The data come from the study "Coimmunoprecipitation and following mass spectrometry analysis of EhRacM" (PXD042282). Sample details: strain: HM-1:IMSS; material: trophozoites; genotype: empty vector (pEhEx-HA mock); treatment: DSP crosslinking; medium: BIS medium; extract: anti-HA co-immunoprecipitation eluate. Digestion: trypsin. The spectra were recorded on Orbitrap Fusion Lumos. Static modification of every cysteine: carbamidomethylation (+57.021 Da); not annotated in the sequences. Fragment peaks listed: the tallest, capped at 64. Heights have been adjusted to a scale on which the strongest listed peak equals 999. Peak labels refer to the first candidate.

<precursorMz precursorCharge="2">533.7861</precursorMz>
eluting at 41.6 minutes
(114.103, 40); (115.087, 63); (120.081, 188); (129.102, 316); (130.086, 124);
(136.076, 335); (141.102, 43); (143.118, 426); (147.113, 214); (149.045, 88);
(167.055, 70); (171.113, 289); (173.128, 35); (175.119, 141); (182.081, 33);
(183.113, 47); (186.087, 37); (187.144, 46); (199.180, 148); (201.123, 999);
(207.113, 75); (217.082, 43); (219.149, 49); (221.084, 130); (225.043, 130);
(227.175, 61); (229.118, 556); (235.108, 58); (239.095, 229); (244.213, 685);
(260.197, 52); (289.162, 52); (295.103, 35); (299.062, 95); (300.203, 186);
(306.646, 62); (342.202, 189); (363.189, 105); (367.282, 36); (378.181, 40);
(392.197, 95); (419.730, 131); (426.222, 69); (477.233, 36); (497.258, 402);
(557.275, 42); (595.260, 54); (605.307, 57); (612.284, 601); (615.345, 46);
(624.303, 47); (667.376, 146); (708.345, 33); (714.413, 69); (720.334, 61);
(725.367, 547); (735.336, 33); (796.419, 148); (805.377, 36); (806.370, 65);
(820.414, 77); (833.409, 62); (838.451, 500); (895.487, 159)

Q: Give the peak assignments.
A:
  175.119 y1
  289.162 y2
  426.222 y3
  497.258 y4
  612.284 y5
  306.646 y5(2+)
  725.367 y6
  363.189 y6(2+)
  838.451 y7
  419.730 y7(2+)
  229.118 b2
  342.202 b3
  595.260 y5-NH3
  708.345 y6-NH3
  201.123 a2
  199.180 internal IL-CO
  227.175 internal IL

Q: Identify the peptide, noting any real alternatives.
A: DILLDAHNR
Probability: 99%

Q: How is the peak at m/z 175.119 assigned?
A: Assignment for m/z 175.119: y1, i.e. the last residue (R), charge 1+.

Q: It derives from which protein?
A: DNA double-strand break repair Rad50 ATPase (EHI_133530, C4M1L7), residues 502 to 510.

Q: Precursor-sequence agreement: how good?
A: Taking 533.7856 as the calculated m/z, the error equals +0.9 ppm.